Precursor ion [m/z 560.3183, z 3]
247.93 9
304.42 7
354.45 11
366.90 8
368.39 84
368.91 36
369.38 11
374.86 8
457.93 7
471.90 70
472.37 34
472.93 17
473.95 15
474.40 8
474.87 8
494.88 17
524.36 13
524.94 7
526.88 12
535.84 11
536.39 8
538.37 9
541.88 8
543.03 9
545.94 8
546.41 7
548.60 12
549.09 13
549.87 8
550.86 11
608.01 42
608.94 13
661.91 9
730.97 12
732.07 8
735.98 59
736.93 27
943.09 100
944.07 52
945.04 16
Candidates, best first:
* [TMT6plex]-HQLQPDGSLVISR (0.90)
Modified residues: a TMT 6/10/11-plex tag on the N-terminus
Chemical formula: C70[13C]4H124N21[15N]O22
Calculated mass: 1677.9365 Da
Mass error: -2.0 ppm
Explained intensity: 65%
Source protein: Papilin (PAPLN, O95428)
Location: 1089-1101
Measured neutral mass: 1677.933 Da
Residues the ladder does not order: P5-D6, G7-S8, L9-V10, I11-R13
Ion assignments: b2++ 247.93; b3++ 304.42; b1 366.90; b4++ 368.39; y3 374.86; y9++ 471.90; b6++ 474.40; b2 494.88; y10++ 535.84; b8++ 546.41; b3 608.01; b3 isotope 608.94; y7 730.97; b4 735.98; b4 isotope 736.93; y9 943.09; y9 isotope 944.07

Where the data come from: organism=Homo sapiens. Digestion: trypsin. Mass spectrometer: Orbitrap Fusion. Fragmentation method: CID. Fragments were measured at unit resolution, so match them within 0.5 m/z.